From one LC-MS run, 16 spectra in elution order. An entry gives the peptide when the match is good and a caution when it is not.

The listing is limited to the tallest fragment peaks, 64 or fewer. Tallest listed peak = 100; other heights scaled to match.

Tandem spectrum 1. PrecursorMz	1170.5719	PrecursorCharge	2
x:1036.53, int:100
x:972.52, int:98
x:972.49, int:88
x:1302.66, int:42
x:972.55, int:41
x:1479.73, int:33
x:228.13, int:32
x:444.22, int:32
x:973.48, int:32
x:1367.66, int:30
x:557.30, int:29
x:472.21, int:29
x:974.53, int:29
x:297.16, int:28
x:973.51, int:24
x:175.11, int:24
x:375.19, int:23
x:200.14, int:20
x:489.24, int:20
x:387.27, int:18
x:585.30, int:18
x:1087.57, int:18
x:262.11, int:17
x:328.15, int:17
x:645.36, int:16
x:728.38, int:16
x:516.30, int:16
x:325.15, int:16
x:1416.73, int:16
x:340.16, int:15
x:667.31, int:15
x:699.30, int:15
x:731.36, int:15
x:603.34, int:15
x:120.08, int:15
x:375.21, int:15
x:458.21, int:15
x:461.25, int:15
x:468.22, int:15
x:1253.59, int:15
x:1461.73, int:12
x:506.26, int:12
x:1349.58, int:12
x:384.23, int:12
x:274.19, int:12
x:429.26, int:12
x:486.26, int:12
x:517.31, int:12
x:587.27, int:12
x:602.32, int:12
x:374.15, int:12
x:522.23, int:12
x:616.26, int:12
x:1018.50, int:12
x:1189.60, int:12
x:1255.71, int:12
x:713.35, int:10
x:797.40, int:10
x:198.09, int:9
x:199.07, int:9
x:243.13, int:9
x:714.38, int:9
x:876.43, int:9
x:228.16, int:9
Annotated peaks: 175.11 is y1, 200.14 is a3, 228.13 is b3, 274.19 is y2, 375.21 is b4, 387.27 is y3, 461.25 is a5, 472.21 is b5-NH3, 489.24 is b5, 516.30 is y4, 517.31 is y4 isotope, 585.30 is b6-NH3, 602.32 is b6, 603.34 is b6 isotope, 645.36 is y5, 713.35 is b7-H2O, 731.36 is b7, 972.52 is y8-CH4SO, 973.51 is b9, 1018.50 is y8-H2O, 1036.53 is y8, 1087.57 is b10, 1349.58 is y11-NH3, 1461.73 is y12-H2O, 1479.73 is y12
Sequence: AGVFNIEELNTDPFM(ox)EELVR selected as M+1
Assignment confidence: confident
Lower-ranked matches: n/a

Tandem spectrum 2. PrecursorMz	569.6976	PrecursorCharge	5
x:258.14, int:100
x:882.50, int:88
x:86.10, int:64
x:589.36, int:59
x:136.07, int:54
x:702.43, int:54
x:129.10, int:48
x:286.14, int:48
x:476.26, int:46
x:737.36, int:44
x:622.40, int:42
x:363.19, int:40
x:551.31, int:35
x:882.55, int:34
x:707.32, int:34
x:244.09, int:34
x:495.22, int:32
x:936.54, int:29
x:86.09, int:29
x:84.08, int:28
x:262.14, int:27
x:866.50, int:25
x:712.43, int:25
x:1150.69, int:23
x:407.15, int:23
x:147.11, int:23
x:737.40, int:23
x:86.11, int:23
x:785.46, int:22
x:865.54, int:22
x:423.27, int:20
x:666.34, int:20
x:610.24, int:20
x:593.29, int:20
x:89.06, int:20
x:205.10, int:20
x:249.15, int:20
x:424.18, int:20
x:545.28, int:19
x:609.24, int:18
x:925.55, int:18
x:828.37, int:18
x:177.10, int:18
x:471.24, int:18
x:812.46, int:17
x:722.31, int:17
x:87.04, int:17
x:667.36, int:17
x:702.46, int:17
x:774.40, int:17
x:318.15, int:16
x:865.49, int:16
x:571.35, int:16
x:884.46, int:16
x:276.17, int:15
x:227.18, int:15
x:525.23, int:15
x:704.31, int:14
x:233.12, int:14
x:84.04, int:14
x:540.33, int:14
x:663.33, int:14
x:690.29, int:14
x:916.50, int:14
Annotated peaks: 84.04 is Imm-E-H2O, 84.08 is Imm-K-NH3, 86.10 is Imm-L/I, 129.10 is y1-H2O, 147.11 is y1, 258.14 is a2, 276.17 is y4++, 286.14 is b2, 407.15 is int. DQY, 423.27 is y3, 551.31 is y4, 666.34 is y5, 737.40 is y6, 884.46 is b7, 916.50 is b16++
Sequence: (cam)-DILDKIELIGNENHGLYLADQYIK
Assignment confidence: unlikely
Lower-ranked matches: n/a

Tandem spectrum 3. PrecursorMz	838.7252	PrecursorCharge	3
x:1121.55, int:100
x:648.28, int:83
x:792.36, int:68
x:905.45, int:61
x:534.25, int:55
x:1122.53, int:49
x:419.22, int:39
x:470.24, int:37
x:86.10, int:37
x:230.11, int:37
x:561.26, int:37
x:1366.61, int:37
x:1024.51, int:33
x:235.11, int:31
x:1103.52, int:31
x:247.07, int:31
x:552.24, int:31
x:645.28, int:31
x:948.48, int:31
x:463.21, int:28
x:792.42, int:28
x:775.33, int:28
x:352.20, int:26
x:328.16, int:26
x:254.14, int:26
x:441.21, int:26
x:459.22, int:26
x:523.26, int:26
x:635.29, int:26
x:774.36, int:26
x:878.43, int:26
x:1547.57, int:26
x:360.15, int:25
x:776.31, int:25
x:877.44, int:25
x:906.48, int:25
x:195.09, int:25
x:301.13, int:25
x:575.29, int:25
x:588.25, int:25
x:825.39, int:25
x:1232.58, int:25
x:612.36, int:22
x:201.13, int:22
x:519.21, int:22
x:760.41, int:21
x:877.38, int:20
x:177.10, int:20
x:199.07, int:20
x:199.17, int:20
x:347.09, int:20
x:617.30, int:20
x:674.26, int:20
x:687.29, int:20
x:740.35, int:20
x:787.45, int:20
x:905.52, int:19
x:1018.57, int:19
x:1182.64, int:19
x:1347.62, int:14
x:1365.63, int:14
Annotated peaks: 86.10 is Imm-L/I, 230.11 is b2, 247.07 is int. MD, 419.22 is y4, 441.21 is b4-H2O, 459.22 is b4, 534.25 is y5, 552.24 is y10-H2O++, 561.26 is y10++, 575.29 is int. QWFI, 617.30 is a5, 645.28 is b5, 648.28 is y6, 774.36 is b6-H2O, 775.33 is b6-NH3, 792.36 is b6, 877.38 is y8, 877.44 is a7, 905.45 is b7, 1018.57 is b8, 1103.52 is y10-H2O, 1121.55 is y10, 1232.58 is y11-H2O, 1347.62 is y12-H2O, 1365.63 is y12
Sequence: (cam)-ATTQWFILMDEPFTQNDGSQK
Assignment confidence: possible
Lower-ranked matches: n/a

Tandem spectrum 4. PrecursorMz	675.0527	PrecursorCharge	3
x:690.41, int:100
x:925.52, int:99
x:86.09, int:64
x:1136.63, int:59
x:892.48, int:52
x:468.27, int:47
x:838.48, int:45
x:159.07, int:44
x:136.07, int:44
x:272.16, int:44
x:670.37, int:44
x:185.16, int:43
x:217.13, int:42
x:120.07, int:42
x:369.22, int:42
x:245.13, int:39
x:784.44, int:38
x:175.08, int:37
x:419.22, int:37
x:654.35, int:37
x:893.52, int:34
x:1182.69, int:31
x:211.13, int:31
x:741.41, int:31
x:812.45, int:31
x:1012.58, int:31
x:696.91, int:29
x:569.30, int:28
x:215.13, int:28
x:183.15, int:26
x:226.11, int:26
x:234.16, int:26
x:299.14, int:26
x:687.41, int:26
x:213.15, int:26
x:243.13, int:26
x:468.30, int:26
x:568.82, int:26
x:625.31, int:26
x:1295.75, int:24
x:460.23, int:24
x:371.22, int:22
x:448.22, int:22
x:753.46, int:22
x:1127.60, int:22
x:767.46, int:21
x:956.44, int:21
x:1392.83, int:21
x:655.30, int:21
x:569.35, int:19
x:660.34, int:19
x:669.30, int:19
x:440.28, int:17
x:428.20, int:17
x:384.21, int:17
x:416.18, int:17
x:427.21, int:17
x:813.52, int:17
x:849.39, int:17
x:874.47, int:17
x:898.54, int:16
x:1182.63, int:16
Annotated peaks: 86.09 is Imm-L/I, 159.07 is b2, 272.16 is b3, 369.22 is int. PLSA, 384.21 is y7++, 419.22 is b4, 468.30 is y4, 654.35 is y6, 696.91 is y14++, 753.46 is y15++, 767.46 is y7, 838.48 is y8, 925.52 is y9, 1182.63 is y12, 1295.75 is y13, 1392.83 is y14
Sequence: SALFVLPLSAVSALN(deam)AHALK
Assignment confidence: probable
Lower-ranked matches: n/a
Error: -7.5 ppm
Organism: Helicobacter pylori

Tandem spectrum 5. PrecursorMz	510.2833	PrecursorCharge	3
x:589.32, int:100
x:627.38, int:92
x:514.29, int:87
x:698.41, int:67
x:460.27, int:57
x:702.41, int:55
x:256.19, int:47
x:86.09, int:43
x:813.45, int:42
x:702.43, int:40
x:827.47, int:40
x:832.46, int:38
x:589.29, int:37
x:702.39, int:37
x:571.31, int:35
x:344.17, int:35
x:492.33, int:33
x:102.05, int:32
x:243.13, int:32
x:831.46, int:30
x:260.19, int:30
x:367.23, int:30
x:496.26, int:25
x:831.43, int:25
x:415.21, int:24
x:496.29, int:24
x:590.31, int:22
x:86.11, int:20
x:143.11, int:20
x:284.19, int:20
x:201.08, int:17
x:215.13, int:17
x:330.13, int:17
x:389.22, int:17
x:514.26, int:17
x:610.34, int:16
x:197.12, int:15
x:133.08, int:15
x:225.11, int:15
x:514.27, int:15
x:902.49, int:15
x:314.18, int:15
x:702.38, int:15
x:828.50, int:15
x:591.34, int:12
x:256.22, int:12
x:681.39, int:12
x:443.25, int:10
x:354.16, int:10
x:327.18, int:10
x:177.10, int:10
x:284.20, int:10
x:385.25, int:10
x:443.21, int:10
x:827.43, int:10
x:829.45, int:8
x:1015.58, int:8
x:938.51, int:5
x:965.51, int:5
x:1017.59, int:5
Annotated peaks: 143.11 is a1, 260.19 is y2, 284.20 is b2, 314.18 is int. ELA, 330.13 is int. EAE, 367.23 is b3-H2O, 385.25 is b3, 443.25 is y4-NH3, 460.27 is y4, 496.29 is b4-H2O, 514.29 is b4, 571.31 is y5-H2O, 589.32 is y5, 627.38 is b5, 698.41 is b6, 702.41 is y6, 813.45 is y7-H2O, 827.47 is b7, 831.46 is y7, 902.49 is y8, 1015.58 is y9
Sequence: (cam)-LLTELAELEAEIK
Assignment confidence: unlikely
Lower-ranked matches: (cam)-LLTELAEIEAEIK (unlikely)
Mass alone cannot separate the I and L versions.

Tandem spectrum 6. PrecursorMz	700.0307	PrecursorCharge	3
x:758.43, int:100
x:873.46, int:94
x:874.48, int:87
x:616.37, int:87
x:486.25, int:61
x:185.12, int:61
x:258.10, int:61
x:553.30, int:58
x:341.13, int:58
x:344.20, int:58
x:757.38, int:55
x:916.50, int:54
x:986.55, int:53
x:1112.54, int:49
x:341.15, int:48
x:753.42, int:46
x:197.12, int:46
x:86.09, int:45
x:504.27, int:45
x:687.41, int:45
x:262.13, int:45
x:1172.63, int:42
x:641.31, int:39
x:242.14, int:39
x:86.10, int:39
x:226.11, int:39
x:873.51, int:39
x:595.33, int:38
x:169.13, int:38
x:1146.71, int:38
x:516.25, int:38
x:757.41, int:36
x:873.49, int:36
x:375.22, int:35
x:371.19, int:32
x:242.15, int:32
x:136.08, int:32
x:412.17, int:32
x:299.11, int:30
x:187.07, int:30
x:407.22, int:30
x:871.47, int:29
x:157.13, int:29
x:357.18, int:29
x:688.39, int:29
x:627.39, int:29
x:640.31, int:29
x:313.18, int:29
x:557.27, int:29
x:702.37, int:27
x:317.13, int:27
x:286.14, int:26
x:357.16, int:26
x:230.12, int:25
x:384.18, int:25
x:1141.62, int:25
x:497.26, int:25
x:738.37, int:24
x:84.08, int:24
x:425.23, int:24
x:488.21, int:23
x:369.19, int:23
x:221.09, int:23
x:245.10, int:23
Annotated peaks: 157.13 is a2, 185.12 is b2, 242.15 is b3, 258.10 is int. DAA, 262.13 is y2, 286.14 is int. LGD, 313.18 is int. ALQ, 341.15 is int. PQD, 344.20 is y6++, 357.18 is b4, 371.19 is int. ALDA, 375.22 is y3, 486.25 is y4-NH3, 488.21 is int. FPQD, 553.30 is b6, 616.37 is y5, 687.41 is y6, 758.43 is y7, 873.46 is y8, 986.55 is y9, 1172.63 is y11
Sequence: ALGDPVFPQDALDAALQIDK selected as M+1
Assignment confidence: likely
Lower-ranked matches: ALGDPVFPQ(deam)DALDAALQIDK (unlikely)
Either deamidation, or the instrument picked a heavier isotope.

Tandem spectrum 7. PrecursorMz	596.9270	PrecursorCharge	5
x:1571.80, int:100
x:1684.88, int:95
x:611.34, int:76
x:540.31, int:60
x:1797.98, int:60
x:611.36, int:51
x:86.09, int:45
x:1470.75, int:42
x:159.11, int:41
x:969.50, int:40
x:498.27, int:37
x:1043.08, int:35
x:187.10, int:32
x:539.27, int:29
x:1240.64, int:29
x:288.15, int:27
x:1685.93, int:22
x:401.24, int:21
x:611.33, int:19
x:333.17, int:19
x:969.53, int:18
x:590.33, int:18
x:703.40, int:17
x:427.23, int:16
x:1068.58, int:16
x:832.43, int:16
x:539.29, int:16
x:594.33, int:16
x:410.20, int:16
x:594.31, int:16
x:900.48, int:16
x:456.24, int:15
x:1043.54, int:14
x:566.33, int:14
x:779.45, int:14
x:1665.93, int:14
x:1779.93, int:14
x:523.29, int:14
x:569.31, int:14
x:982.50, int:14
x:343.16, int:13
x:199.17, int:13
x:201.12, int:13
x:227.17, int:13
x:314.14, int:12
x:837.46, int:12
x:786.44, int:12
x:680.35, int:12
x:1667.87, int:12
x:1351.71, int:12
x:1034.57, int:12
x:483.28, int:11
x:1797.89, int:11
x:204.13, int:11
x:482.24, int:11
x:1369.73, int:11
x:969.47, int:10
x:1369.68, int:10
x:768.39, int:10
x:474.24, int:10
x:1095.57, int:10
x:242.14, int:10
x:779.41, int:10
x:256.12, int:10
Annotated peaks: 86.09 is Imm-L/I, 204.13 is y1, 333.17 is y2, 401.24 is int. SSLL, 427.23 is int. ALQN, 523.29 is b5-NH3, 540.31 is b5, 590.33 is y4, 594.33 is b6-NH3, 611.34 is b6, 703.40 is y5, 779.45 is b8-H2O, 832.43 is y6, 969.50 is y7, 1034.57 is y18-NH3++, 1043.08 is y18++, 1068.58 is y8, 1240.64 is y10, 1351.71 is y11-H2O, 1369.68 is y11, 1470.75 is y12, 1571.80 is y13, 1667.87 is y14-NH3, 1684.88 is y14, 1779.93 is y15-H2O, 1797.98 is y15
Sequence: IALQNAVSVSSLLLTTEATVHEIKEEK(cam)
Assignment confidence: possible
Lower-ranked matches: IALQNAVSVSSLLLTTEATVHEIKEE(cam)K (unlikely)
These differ only in where the modification sits.

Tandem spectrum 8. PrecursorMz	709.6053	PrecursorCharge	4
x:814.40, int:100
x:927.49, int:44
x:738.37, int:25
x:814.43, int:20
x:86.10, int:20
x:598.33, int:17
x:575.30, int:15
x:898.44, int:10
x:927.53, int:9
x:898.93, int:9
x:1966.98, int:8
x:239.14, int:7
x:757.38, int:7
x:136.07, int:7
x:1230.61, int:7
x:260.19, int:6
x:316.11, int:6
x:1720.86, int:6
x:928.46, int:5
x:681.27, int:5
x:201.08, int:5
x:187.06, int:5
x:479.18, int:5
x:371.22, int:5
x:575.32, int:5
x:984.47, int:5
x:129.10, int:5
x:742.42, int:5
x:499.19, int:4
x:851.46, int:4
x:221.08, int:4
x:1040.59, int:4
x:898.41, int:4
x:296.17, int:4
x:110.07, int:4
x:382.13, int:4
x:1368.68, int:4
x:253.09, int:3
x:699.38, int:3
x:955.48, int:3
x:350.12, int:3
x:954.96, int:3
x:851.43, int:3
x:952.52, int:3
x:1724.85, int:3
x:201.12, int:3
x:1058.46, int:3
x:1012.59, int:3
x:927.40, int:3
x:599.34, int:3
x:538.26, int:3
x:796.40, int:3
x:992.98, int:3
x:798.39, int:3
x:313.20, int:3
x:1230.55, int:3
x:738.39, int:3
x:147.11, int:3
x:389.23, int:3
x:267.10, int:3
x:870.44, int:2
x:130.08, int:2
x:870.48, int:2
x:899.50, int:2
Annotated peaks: 86.10 is Imm-L/I, 253.09 is int. HD, 260.19 is y2, 296.17 is b2-NH3, 313.20 is b2, 316.11 is int. GEE, 371.22 is y3-H2O, 382.13 is int. EHD, 389.23 is y3, 479.18 is int. YGEE, 575.30 is y5, 598.33 is b5, 599.34 is b5 isotope, 699.38 is b6, 738.37 is y6, 796.40 is b7-H2O, 798.39 is y13++, 814.40 is b7, 851.46 is y7, 898.41 is y15++, 899.50 is a8, 927.49 is b8, 952.52 is y8, 954.96 is y16++, 984.47 is b17-NH3++, 992.98 is b17++, 1040.59 is b9, 1230.61 is y10, 1720.86 is b15, 1724.85 is y14, 1966.98 is b17-H2O
Sequence: (cam)-VRLGDTDLIAEVEHDYTIYGEELK
Assignment confidence: likely
Lower-ranked matches: n/a

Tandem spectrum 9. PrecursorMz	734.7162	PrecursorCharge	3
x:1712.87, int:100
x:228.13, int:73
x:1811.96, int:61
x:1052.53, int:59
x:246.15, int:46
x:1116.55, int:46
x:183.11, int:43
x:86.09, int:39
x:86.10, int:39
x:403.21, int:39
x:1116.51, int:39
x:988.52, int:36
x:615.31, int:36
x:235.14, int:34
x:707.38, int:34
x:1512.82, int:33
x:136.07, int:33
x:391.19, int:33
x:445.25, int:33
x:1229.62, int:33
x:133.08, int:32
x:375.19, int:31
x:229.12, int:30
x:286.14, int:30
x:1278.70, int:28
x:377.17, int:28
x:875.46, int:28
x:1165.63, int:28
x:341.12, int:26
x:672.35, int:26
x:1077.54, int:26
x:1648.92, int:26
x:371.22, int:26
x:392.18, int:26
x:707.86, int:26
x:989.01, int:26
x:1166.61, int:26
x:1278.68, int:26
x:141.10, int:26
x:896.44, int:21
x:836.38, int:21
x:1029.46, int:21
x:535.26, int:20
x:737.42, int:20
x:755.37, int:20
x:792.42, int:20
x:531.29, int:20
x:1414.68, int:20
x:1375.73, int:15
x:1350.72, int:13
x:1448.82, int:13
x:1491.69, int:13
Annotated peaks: 136.07 is Imm-Y, 228.13 is b2, 229.12 is y2-NH3, 246.15 is y2, 375.19 is y3, 391.19 is b3, 392.18 is int. YVE, 615.31 is y10++, 672.35 is b6-H2O, 707.38 is y12++, 792.42 is y14++, 1029.46 is y8, 1052.53 is y9-CH4SO, 1116.51 is y9, 1229.62 is y10, 1278.68 is y11-CH4SO, 1512.82 is y13, 1712.87 is y15, 1811.96 is y16
Sequence: LNYVEAVALISAH(cam)IM(ox)EEAR
Assignment confidence: possible
Lower-ranked matches: LNYVEAVALISAHIM(ox)E(cam)EAR (unlikely)
These differ only in where the modification sits.

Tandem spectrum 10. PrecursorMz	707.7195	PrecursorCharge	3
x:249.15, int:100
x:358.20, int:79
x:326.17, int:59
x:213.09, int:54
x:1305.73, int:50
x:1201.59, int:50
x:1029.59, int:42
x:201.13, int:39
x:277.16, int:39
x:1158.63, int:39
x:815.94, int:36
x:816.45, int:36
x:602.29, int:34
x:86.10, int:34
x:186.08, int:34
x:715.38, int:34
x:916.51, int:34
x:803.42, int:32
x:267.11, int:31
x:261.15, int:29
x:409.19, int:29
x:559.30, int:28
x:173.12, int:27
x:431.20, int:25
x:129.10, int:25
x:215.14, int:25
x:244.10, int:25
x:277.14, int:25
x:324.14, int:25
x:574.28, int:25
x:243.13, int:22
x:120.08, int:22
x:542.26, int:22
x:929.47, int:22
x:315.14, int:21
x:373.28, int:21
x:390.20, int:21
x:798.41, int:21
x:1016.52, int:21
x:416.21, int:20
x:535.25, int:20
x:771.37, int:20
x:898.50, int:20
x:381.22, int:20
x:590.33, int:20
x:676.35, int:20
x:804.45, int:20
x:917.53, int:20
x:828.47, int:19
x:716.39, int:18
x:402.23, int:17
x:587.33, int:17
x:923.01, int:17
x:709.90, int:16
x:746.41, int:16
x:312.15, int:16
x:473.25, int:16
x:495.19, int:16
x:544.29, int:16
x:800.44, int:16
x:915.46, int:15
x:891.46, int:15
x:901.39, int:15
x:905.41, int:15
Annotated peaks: none
Sequence: unassigned

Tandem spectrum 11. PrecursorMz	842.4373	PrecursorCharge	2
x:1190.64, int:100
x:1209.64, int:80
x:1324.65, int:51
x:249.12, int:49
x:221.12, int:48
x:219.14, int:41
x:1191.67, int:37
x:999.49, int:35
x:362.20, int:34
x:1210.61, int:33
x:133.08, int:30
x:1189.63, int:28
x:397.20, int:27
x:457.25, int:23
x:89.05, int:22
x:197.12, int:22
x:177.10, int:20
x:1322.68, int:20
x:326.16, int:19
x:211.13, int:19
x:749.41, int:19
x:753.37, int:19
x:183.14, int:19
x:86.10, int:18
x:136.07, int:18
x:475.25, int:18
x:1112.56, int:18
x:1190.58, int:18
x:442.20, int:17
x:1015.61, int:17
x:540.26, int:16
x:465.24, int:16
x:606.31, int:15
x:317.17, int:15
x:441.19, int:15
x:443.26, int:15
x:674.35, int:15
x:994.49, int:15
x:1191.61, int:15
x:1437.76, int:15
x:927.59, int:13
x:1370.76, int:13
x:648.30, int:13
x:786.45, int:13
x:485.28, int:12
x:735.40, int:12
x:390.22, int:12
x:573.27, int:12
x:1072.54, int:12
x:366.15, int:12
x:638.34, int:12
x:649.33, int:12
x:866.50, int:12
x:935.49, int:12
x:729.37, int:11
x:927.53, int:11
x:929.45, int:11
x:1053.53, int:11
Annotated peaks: 86.10 is Imm-L/I, 457.25 is y3, 475.25 is b4, 999.49 is y8, 1112.56 is y9, 1191.61 is y10-H2O, 1209.64 is y10, 1210.61 is b11-NH3, 1324.65 is y11, 1437.76 is y12
Sequence: VFLDPLGEIQN(deam)FYK
Assignment confidence: likely
Lower-ranked matches: VFLDPLGEIQ(deam)NFYK (unlikely)
These differ only in where the modification sits.
Organism: Helicobacter pylori

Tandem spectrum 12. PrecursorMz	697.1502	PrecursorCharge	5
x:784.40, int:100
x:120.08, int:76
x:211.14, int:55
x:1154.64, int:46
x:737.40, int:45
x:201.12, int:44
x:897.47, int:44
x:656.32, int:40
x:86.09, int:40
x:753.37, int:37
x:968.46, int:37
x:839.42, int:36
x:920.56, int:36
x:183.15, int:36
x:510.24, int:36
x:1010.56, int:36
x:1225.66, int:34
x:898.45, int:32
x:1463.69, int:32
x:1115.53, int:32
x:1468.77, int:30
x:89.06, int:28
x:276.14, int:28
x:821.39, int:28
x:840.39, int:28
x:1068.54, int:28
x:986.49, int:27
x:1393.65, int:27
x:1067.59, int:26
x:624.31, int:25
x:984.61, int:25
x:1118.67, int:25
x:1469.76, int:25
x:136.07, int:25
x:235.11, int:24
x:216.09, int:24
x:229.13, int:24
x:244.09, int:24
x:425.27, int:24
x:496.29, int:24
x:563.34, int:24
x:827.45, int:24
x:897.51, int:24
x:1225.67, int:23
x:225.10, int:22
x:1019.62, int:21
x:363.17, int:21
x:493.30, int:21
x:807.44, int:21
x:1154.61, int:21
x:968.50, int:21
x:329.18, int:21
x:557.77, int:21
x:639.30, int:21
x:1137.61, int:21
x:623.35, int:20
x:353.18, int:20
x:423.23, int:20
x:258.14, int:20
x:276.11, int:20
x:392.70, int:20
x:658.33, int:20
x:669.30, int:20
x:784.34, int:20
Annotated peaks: 86.09 is Imm-L/I, 329.18 is int. ASGL, 363.17 is b3, 392.70 is y6++, 425.27 is y3, 496.29 is y4, 510.24 is b4, 557.77 is b9++, 623.35 is b5, 624.31 is int. PHFLE, 639.30 is y5-NH3, 656.32 is y5, 784.40 is y6, 821.39 is b7-H2O, 839.42 is b7, 840.39 is y15-NH3++, 897.47 is y7, 968.46 is b8-H2O, 986.49 is b8, 1010.56 is y8, 1067.59 is y9, 1137.61 is y10-NH3, 1154.61 is y10, 1225.66 is y11, 1468.77 is y13, 1469.76 is y13 isotope
Sequence: (cam)-APHFLESFQNYAPLLEVNEASGLLQC(cam)AHLR
Assignment confidence: possible
Lower-ranked matches: APH(cam)FLESFQNYAPLLEVNEASGLLQC(cam)AHLR (unlikely)
These differ only in where the modification sits.

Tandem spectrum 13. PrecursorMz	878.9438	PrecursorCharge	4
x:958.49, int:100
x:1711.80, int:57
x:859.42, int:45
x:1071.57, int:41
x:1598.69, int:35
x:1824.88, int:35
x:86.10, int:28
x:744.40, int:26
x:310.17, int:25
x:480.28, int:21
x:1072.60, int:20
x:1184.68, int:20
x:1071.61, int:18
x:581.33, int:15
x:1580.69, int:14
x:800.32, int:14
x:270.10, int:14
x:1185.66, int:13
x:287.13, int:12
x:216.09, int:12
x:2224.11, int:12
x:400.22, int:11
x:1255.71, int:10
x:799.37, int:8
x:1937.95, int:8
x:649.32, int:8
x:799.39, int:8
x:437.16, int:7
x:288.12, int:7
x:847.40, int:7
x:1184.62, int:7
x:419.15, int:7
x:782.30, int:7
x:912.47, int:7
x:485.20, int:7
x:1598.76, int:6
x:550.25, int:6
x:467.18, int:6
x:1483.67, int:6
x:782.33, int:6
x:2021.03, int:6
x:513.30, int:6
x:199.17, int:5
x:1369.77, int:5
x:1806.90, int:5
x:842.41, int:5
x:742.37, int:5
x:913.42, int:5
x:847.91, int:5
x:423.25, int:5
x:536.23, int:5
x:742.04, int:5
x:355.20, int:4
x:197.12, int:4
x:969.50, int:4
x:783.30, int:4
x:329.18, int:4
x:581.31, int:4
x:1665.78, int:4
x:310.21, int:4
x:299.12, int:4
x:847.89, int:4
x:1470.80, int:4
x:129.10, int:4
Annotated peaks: 86.10 is Imm-L/I, 329.18 is int. ISQ, 744.40 is y6, 842.41 is y7-NH3, 859.42 is y7, 958.49 is y8, 1071.57 is y9, 1184.68 is y10
Sequence: YDAILEKQGSHIDISQMGIDNLIVDEAHLFK
Assignment confidence: unlikely
Lower-ranked matches: n/a

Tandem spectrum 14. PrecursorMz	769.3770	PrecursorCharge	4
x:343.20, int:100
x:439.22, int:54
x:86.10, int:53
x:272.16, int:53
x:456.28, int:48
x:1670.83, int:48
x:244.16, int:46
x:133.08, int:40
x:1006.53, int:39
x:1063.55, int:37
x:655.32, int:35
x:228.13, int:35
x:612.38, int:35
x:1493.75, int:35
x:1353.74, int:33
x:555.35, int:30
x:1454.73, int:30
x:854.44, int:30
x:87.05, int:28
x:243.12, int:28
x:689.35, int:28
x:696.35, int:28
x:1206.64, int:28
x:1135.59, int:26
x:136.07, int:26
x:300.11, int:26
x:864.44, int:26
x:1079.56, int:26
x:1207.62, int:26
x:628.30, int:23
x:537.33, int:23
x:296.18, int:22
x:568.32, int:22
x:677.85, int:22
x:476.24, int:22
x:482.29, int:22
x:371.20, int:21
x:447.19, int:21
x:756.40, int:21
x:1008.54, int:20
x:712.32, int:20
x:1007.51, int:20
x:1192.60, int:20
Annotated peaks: 86.10 is Imm-L/I, 228.13 is int. GLG, 244.16 is a2, 272.16 is b2, 343.20 is b3, 439.22 is y3, 456.28 is b4, 537.33 is b5-H2O, 555.35 is b5, 612.38 is b6, 689.35 is y5, 1006.53 is y8, 1007.51 is b10-H2O, 1008.54 is b10-NH3, 1135.59 is y9, 1206.64 is y10, 1454.73 is y12, 1670.83 is y14
Sequence: (cam)-TIALVGLGDQDTYSETFAEGIFHIYEK
Assignment confidence: possible
Lower-ranked matches: n/a

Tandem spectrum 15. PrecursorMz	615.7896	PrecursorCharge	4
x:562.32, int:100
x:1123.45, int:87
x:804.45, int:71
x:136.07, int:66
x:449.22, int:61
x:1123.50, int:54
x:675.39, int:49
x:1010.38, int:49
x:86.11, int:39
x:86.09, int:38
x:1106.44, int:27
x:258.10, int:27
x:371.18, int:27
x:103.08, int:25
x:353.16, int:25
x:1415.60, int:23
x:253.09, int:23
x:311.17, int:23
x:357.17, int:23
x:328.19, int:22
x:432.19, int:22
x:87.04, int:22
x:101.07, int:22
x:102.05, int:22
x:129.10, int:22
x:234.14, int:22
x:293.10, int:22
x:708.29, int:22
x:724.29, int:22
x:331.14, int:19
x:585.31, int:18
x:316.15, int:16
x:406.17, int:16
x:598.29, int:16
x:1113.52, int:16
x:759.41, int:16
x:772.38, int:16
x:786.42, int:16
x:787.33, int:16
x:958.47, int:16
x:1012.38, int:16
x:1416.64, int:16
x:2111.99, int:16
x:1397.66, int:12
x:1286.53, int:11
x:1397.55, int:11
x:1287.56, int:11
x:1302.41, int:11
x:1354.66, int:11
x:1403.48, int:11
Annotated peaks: none
Sequence: no confident match

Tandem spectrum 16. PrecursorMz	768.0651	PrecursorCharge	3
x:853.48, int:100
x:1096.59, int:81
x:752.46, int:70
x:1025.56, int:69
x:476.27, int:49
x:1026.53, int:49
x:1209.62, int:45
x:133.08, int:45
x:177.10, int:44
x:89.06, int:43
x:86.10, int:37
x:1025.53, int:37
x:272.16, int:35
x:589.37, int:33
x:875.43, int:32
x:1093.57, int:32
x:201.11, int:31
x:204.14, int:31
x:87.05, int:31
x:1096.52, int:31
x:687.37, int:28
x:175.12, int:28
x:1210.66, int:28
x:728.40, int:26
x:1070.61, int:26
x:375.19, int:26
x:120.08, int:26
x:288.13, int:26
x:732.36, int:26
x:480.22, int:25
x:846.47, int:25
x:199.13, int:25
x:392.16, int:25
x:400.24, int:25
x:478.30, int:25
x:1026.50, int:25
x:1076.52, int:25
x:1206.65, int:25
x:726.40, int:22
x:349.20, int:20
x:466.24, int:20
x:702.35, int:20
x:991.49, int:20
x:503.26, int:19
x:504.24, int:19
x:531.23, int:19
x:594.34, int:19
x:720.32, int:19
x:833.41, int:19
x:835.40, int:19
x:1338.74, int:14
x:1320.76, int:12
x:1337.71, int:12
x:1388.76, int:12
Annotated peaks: 86.10 is Imm-L/I, 175.12 is y1, 476.27 is y4, 589.37 is y5, 720.32 is b7-NH3, 752.46 is y6, 833.41 is b9-H2O, 853.48 is y7, 1025.53 is y9, 1026.53 is y9 isotope, 1096.59 is y10, 1209.62 is y11, 1337.71 is y12
Sequence: SLNAGFFGGIQLAGDTYISTLR selected as M+1
Assignment confidence: likely
Lower-ranked matches: SLN(deam)AGFFGGIQLAGDTYISTLR (unlikely)

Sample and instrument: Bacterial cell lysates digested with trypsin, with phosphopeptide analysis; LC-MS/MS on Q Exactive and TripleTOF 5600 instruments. The sample: organism: Helicobacter pylori. Cleaved with trypsin.